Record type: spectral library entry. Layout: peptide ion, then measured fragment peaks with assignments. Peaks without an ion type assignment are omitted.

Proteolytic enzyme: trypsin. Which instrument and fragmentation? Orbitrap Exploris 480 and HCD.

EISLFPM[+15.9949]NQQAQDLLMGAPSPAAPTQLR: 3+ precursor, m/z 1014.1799
120.081 / 2 <imm. F>
157.097 / 2 <internal-PS-28>
169.097 / 2 <internal-AP>
175.119 / 3 <y1>
185.092 / 4 <internal-PS>
201.123 / 3 <internal-IS>
240.134 / 2 <internal-PAA>
244.092 / 2 <internal-QD>
302.152 / 3 <internal-LMG>
312.155 / 4 <b3-18>
315.128 / 2 <internal-AQD>
330.166 / 3 <b3>
359.137 / 2 <internal-PM[+15.9949]N>
424.217 / 2 <internal-PSPAA>
425.238 / 11 <b4-18>
427.248 / 10 <y8^2>
443.250 / 7 <b4>
487.198 / 2 <internal-PM[+15.9949]NQ>
519.288 / 8 <y10^2>
554.811 / 2 <y11^2>
562.324 / 4 <a5>
572.308 / 6 <b5-18>
590.317 / 19 <b5>
597.339 / 3 <y5-17>
614.362 / 14 <y5>
615.260 / 3 <internal-PM[+15.9949]NQQ>
686.291 / 3 <internal-PM[+15.9949]NQQA>
853.490 / 15 <y8>
940.524 / 4 <y9>
1037.572 / 100 <y10>
1108.611 / 5 <y11>
1165.633 / 23 <y12>
1204.573 / 3 <b10>
1275.593 / 3 <b11>
1296.673 / 9 <y13>
1409.748 / 3 <y14>
1518.685 / 3 <b13>
1631.775 / 2 <b14>
Certainty: confident

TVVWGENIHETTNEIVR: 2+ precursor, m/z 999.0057
159.092 / 25 <imm. W>
173.128 / 25 <a2>
175.119 / 24 <y1>
201.123 / 62 <b2>
274.188 / 8 <y2>
286.155 / 7 <internal-VW>
300.191 / 39 <b3>
387.270 / 12 <y3>
486.266 / 12 <b4>
663.344 / 6 <y11^2>
731.400 / 15 <y6>
756.374 / 16 <y13^2>
832.455 / 36 <y7>
840.908 / 9 <y14-17^2>
849.415 / 49 <y14^2>
898.949 / 35 <y15^2>
899.454 / 59 <b8>
961.492 / 45 <y8>
989.997 / 18 <parent-18^2>
990.495 / 40 <parent-17^2>
1036.520 / 18 <b9>
1098.552 / 100 <y9>
1211.638 / 21 <y10>
1325.681 / 29 <y11>
1454.726 / 13 <y12>
1511.743 / 54 <y13>
1697.835 / 29 <y14>
Certainty: confident